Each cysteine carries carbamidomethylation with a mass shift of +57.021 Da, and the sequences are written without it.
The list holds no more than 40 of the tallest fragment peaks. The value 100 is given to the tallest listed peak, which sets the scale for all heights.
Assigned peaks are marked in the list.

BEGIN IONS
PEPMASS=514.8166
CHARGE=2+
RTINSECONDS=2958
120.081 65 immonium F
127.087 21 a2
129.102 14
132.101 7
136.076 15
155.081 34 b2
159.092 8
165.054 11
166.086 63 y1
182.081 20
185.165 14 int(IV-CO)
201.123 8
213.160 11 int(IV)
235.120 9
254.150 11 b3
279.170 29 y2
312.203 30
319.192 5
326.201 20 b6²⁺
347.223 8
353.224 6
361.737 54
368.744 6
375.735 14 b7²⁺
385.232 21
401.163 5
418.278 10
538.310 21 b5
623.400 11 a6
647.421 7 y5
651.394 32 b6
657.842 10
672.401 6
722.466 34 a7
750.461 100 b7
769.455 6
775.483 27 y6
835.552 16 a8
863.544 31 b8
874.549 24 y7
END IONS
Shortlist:
- GPVQRIVIF: 99%
PTMs: none; Chemical formula: C49H81N13O11; Theoretical neutral mass: 1027.6179 Da; Share of listed intensity explained: 69%; Cleavages seen: 7 of 8; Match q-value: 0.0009; Source protein: Heterogeneous nuclear ribonucleoprotein L (HNRNPL, P14866); Protein positions: 219-227; Observed mass: 1027.619 Da; Specificity: one end was not made by the enzyme; Residues the ladder does not order: G1-P2

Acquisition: The sample was taken from Homo sapiens. Sample conditions: strain: HEK 293T; extract: chymotrypsin digest. The digest was prepared with chymotrypsin. Instrument: Q Exactive, HCD.